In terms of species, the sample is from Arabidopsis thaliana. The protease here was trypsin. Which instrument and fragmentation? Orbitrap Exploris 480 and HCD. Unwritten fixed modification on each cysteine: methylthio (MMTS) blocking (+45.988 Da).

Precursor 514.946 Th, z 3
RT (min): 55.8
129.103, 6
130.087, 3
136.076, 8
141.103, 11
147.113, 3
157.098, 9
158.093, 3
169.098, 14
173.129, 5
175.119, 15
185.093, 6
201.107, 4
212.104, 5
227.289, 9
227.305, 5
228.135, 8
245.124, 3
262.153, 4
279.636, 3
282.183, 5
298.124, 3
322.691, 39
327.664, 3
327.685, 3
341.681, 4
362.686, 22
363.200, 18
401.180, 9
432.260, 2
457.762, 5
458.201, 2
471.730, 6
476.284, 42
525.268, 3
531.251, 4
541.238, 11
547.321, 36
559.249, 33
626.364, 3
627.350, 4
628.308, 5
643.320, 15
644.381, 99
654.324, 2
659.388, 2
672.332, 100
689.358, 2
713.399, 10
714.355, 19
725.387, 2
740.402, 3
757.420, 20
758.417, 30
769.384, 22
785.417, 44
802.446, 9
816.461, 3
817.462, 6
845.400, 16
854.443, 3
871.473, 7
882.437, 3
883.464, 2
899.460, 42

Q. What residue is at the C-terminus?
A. R = arginine.

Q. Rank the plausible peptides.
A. REDGTLLNPAITSR
Match probability: 0.99
Runners-up: nothing close

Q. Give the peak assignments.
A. 141.103 internal PA-CO, 158.093 y1-NH3+, 169.098 internal PA, 175.119 y1+, 212.104 internal NP, 228.135 internal LN, 245.124 y2-NH3+, 262.153 y2+, 282.183 internal PAI, 322.691 y6++, 327.664 b6-H2O++, 363.200 y3+, 401.180 b3+, 458.201 b4+, 476.284 y4+, 525.268 b10-H2O++, 531.251 a5+, 541.238 b5-H2O+, 547.321 y5+, 559.249 b5+, 626.364 y6-H2O+, 627.350 y6-NH3+, 644.381 y6+, 654.324 b6-H2O+, 672.332 b6+, 740.402 y7-H2O+, 757.420 a7+, 758.417 y7+, 785.417 b7+, 882.437 b8-NH3+, 899.460 b8+

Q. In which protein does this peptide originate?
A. Signal recognition particle 19 kDa protein (SRP19, Q943Z6), residues 80 to 93; number of other genes with the same peptide: 1.

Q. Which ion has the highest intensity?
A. The peak at m/z 672.332 is assigned to b6+, which represents the first 6 residues (REDGTL), charge 1+.

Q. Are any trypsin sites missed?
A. Count: 1. Location: after R1.

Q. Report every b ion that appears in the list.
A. b3, b4, b5, b6, b7 and b8.